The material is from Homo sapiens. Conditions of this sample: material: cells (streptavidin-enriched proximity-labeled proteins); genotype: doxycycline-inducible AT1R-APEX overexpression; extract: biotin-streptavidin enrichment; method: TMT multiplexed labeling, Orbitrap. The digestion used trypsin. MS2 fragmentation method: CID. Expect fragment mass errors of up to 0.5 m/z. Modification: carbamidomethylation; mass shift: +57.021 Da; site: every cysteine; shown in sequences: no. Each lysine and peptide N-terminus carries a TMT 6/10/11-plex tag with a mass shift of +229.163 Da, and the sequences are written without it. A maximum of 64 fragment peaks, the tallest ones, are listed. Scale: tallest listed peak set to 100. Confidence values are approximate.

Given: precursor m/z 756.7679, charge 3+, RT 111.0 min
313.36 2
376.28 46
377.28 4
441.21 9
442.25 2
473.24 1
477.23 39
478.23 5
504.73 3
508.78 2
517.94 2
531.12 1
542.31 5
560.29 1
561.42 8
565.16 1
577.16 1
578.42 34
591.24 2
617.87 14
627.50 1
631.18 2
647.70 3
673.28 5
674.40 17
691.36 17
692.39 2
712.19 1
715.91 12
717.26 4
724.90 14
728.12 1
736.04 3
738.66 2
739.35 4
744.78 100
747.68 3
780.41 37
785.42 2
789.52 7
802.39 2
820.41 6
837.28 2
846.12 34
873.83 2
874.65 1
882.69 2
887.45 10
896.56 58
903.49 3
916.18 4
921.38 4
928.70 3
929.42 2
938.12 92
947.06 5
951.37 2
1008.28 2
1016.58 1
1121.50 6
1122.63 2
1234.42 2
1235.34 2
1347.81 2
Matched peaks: y1+ at 376.28, y2+ at 477.23, y3+ at 578.42, y4+ at 691.36, y5+ at 820.41, y6+ at 921.38, y7++ at 517.94, b4+ at 717.26, b6+ at 951.37, b7+ at 1008.28, b8+ at 1121.50, b8++ at 561.42, b9++ at 617.87, b10+ at 1347.81, b10++ at 674.40, b11++ at 724.90, b12++ at 789.52, b13++ at 846.12, b14++ at 896.56, b15++ at 947.06, y4-H2O+ at 673.28, y5-H2O+ at 802.39, y6-H2O+ at 903.49, b11-H2O++ at 715.91, b12-H2O++ at 780.41, b14-H2O++ at 887.45, b15-H2O++ at 938.12, y1+ M+1 at 377.28, y2+ M+1 at 478.23, y4+ M+1 at 692.39, b8+ M+1 at 1122.63
Peptide: SDVWSFGILLTELTTK, probability 99%
Chemical formula: C100[13C]8H172N20[15N]2O30
Theoretical neutral mass: 2267.2819 Da
Precursor mass error: -0.0 ppm
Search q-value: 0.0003
Protein match: Proto-oncogene tyrosine-protein kinase Src (SRC, P12931)
Protein's organism: Homo sapiens
Observed mass: 2267.282 Da
Stretches of unproven order: S1-W4, S5-F6